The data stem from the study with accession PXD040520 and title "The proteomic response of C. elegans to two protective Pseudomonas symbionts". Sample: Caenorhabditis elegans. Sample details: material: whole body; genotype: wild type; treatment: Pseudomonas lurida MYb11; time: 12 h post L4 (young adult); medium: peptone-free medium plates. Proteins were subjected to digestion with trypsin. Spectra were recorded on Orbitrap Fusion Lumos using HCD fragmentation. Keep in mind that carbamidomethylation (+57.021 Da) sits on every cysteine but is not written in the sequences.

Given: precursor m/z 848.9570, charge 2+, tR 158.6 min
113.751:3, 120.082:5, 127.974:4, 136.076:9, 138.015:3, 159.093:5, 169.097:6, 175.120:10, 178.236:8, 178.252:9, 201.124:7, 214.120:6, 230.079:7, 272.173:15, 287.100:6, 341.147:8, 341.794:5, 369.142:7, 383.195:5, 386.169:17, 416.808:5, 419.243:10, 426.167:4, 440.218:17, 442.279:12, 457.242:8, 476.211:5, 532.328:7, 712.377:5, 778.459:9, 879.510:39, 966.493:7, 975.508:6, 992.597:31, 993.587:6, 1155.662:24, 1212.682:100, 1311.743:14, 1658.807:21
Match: VGDNVGYITFVLFPR
Estimated probability: 99%
Alternatives: -
Share of listed intensity explained: 67%
Bonds covered: 10 of 14
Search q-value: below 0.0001
Neutral mass: 1695.899 Da
Order taken from the database: V1-N4, F10-V11
Peaks accounted for:
113.751:3 n/a, 120.082:5 immonium F, 127.974:4 n/a, 136.076:9 immonium Y, 138.015:3 n/a, 159.093:5 n/a, 169.097:6 n/a, 175.120:10 y1, 178.236:8 n/a, 178.252:9 n/a, 201.124:7 n/a, 214.120:6 internal NV, 230.079:7 internal DN, 272.173:15 y2, 287.100:6 internal GDN, 341.147:8 n/a, 341.794:5 n/a, 369.142:7 b4-NH3, 383.195:5 n/a, 386.169:17 b4, 416.808:5 n/a, 419.243:10 y3, 426.167:4 n/a, 440.218:17 n/a, 442.279:12 n/a, 457.242:8 n/a, 476.211:5 n/a, 532.328:7 y4, 712.377:5 n/a, 778.459:9 y6, 879.510:39 y7, 966.493:7 n/a, 975.508:6 n/a, 992.597:31 y8, 993.587:6 n/a, 1155.662:24 y9, 1212.682:100 y10, 1311.743:14 y11, 1658.807:21 n/a